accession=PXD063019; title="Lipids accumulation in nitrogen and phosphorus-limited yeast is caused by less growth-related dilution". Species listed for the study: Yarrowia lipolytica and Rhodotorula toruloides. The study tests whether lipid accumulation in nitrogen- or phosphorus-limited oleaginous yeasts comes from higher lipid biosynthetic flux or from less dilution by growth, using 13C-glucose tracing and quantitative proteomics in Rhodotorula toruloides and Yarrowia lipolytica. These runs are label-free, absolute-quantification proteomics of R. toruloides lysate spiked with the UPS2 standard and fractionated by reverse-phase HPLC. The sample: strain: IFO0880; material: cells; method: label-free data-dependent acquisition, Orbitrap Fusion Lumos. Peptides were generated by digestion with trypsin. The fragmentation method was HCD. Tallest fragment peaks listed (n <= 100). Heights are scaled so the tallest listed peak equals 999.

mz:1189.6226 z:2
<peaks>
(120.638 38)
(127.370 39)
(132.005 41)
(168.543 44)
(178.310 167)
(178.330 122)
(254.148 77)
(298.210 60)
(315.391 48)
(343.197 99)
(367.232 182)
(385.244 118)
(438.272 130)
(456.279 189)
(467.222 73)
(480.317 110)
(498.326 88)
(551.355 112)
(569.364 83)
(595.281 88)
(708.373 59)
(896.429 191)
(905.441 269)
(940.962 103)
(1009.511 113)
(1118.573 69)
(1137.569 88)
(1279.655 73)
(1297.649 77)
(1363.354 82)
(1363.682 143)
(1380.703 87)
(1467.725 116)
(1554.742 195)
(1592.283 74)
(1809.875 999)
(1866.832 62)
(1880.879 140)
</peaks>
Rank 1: LLASLAPSASSTAAQLGMLQYER 99%
Modified residues: none
Calculated monoisotopic mass: 2377.2311 Da
Precursor mass error: -0.2 ppm
Explained intensity: 71%
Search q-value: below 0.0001
Neutral mass: 2377.231 Da
Stretches of unproven order: L1-A3, P7-A9, G17-M18, Y21-R23
Assigned peaks:
- b3, 298.210
- int ASLA, 343.197
- b4-H2O, 367.232
- b4, 385.244
- y3, 467.222
- b5-H2O, 480.317
- b5, 498.326
- b6-H2O, 551.355
- b6, 569.364
- y4, 595.281
- y5, 708.373
- y7, 896.429
- y17++, 905.441
- y18++, 940.962
- y8, 1009.511
- y9, 1137.569
- y11, 1279.655
- y12-NH3, 1363.682
- y12, 1380.703
- y13, 1467.725
- y14, 1554.742
- y17, 1809.875